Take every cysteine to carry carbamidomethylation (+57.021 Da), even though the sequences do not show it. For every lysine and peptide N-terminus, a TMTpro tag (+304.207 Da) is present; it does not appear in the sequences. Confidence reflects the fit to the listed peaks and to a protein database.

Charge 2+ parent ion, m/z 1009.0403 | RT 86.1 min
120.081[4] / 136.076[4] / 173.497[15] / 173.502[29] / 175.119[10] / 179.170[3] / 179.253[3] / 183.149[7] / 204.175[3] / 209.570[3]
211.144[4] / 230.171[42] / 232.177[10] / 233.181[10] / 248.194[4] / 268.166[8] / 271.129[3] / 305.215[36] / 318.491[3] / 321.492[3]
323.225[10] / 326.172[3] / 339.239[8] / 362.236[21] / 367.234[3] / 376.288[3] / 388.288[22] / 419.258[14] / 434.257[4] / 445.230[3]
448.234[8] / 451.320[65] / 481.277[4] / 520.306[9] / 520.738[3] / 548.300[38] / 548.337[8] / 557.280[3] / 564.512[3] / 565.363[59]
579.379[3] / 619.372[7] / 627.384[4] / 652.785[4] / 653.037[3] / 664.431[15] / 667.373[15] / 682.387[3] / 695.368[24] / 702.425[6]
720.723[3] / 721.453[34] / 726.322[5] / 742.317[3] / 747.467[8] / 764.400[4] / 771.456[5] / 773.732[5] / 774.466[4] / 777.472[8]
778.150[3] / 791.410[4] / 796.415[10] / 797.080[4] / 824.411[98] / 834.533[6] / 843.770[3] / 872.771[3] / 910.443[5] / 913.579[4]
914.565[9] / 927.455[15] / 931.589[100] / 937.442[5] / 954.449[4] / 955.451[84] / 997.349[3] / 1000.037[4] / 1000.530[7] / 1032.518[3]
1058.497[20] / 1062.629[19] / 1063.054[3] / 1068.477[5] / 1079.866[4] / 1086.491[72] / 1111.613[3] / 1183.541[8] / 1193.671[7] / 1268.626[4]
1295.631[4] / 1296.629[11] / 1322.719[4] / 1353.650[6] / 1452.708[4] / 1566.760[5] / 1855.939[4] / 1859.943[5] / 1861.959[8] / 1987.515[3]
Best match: GGEFEMMPLGVNK 99%
Modified residues: only the fixed ones | Calculated mass: 2016.0669 Da | Precursor mass error: -0.4 ppm | Intensity explained: 70% | Species: Rattus norvegicus | Measured neutral mass: 2016.066 Da
Identified fragments:
m/z 120.081: Imm-F
m/z 183.149: int. PL-CO
m/z 211.144: int. PL
m/z 268.166: int. PLG
m/z 305.215: whole tag
m/z 362.236: b1
m/z 367.234: int. PLGV
m/z 419.258: b2
m/z 451.320: y1
m/z 481.277: int. PLGVN
m/z 520.306: a3
m/z 548.300: b3
m/z 548.337: y2-NH3
m/z 565.363: y2
m/z 664.431: y3
m/z 667.373: a4
m/z 695.368: b4
m/z 721.453: y4
m/z 796.415: a5
m/z 824.411: b5
m/z 834.533: y5
m/z 914.565: y6-NH3
m/z 927.455: a6
m/z 931.589: y6
m/z 937.442: b6-H2O
m/z 955.451: b6
m/z 1000.037: p-H2O^2
m/z 1000.530: p-NH3^2
m/z 1058.497: a7
m/z 1062.629: y7
m/z 1068.477: b7-H2O
m/z 1086.491: b7
m/z 1183.541: b8
m/z 1193.671: y8
m/z 1268.626: a9
m/z 1296.629: b9
m/z 1322.719: y9
m/z 1353.650: b10
m/z 1452.708: b11
m/z 1566.760: b12

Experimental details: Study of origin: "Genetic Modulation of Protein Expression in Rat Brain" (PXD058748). Sample origin: Rattus norvegicus. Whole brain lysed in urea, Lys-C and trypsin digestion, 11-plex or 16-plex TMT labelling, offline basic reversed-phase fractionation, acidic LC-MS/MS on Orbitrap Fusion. Enzymatic digestion was performed using trypsin. The fragmentation method was HCD, and the measurements were made on Orbitrap Fusion.